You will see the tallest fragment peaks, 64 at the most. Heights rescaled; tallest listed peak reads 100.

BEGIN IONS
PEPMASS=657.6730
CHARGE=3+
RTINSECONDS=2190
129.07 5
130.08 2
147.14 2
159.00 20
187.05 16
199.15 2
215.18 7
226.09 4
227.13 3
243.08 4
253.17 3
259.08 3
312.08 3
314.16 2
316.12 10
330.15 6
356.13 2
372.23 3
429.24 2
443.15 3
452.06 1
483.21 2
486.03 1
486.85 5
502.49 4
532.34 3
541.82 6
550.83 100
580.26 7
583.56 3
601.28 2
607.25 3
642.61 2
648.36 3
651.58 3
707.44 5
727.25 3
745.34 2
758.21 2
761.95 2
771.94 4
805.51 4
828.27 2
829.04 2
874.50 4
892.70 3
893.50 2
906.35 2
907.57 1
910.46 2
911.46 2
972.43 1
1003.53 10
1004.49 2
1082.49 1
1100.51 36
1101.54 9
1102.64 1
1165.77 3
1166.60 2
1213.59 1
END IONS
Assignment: SVELEEALPPTSADGTARK, 99%
Mods: none | Chemical formula: C83H139N23O32 | Calculated mass: 1969.9956 Da | Precursor mass error: +0.8 ppm | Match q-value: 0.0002
Ions assigned: 147.14 = y1, 532.34 = y5, 805.51 = y8, 906.35 = y9, 1003.53 = y10, 502.49 = y10++, 1100.51 = y11, 550.83 = y11++, 1213.59 = y12, 607.25 = y12++, 707.44 = y14++, 771.94 = y15++, 187.05 = b2, 316.12 = b3, 429.24 = b4, 1166.60 = b11, 129.07 = y1-H2O, 541.82 = y11-H2O++, 159.00 = a2 or b3++, 1004.49 = y10 13C, 1101.54 = y11 13C

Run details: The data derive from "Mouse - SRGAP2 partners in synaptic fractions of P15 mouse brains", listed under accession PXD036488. The biological source of the sample is Mus musculus. Recorded for this sample: strain: Swiss; material: brain synaptic membrane fraction; time: postnatal day 15; extract: co-immunoprecipitation, on-bead tryptic digest. Peptides were generated by digestion with trypsin. The peptide ions were fragmented by HCD; the mass spectrometer was Orbitrap Fusion. MS2 resolution: low (0.5 m/z tolerance).